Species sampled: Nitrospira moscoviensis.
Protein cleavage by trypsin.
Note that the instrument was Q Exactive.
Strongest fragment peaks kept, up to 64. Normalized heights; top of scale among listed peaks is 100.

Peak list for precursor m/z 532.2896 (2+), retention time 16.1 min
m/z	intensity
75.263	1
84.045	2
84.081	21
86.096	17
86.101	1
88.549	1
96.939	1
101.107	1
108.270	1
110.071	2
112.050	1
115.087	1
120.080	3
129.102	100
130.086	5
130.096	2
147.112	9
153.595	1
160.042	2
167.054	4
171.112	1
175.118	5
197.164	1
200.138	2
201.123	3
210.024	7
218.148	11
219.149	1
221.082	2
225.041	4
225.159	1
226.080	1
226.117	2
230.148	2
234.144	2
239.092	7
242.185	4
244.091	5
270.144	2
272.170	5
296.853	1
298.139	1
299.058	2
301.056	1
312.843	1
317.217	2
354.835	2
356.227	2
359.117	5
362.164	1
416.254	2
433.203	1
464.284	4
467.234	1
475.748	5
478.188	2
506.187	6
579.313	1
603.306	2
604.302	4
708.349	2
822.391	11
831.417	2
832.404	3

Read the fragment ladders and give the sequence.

Precursor at m/z 532.2896 and 2+, hence neutral mass 1062.565 Da.

y-ion series, C-terminus onward, starting at 19.018 (water plus a proton):
y1 147.112: +128.094 = K
y2 218.148: +71.036 = A
y3 317.217: +99.069 = V
y4 464.284: +147.067 = F
y5 579.313: +115.029 = D
y6 708.349: +129.036 = E
y7 822.391: +114.042 = N
Whole peptide (MH+) minus the last y ion: 241.18 = a gap, perhaps K + L/I

The b-ion series, read from the N-terminus, with a start of 1.007 (one proton):
b2 242.185: +241.178 = a gap, perhaps K + L/I
b3 356.227: +114.042 = N

Putting the steps together: <gap 241.178>NEDFVAK. This is not a full sequence.

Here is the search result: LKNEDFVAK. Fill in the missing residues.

LK accounts for the 241.178 gap (calc. 241.179).
Its calculated mass is 1062.571 Da, and the precursor gives 1062.565.

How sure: 99%
Annotation: y1-H2O 129.102, immonium K-NH3 84.081, immonium L/I 86.096, y2 218.148, y7 822.391, y1 147.112, internal NEDF 506.187, internal NED 359.117, y1-NH3 130.086, y8++ 475.748, y4 464.284, b2 242.185, immonium F 120.080, y2-NH3 201.123, y2-H2O 200.138, immonium E-H2O 84.045, y3 317.217, b3 356.227, y6 708.349, b2-NH3 225.159, y8-NH3++ 467.234, y5 579.313, internal DFVA 433.203, immonium K 101.107